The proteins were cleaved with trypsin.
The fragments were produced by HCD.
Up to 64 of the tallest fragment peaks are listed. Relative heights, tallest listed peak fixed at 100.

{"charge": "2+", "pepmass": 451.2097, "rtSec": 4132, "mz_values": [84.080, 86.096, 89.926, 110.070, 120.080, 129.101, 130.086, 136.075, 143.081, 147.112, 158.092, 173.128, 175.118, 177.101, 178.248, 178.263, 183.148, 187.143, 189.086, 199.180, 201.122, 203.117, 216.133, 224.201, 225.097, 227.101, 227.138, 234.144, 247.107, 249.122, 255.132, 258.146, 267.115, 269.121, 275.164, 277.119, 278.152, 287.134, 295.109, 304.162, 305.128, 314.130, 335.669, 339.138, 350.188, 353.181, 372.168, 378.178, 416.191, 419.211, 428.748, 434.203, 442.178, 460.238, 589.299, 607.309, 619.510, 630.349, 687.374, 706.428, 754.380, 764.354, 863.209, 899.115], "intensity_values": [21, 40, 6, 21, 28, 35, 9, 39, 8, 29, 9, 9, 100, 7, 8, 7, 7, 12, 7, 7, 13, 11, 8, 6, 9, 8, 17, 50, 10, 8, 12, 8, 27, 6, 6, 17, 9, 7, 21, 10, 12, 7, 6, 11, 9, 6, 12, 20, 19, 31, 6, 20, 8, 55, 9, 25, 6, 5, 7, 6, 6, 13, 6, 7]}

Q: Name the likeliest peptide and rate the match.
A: M[+15.9949]FFPESK, confident, 98%

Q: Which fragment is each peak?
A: immonium K-NH3 (84.08), immonium F (120.08), y1-H2O (129.10), y1-NH3 (130.09), y1 (147.11), y2-H2O (216.13), y2 (234.14), a2 (267.12), b2 (295.11), y5²⁺ (304.16), b3-CH4SO (378.18), precursor-CH4SO²⁺ (419.21), b3 (442.18), y4 (460.24), y5-H2O (589.30), y5 (607.31), y6 (754.38)

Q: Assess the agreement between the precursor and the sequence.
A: Error in ppm: -0.3 (calculated m/z 451.2098).

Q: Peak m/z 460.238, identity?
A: m/z 460.238, ion y4, the last 4 residues (PESK), charge 1+.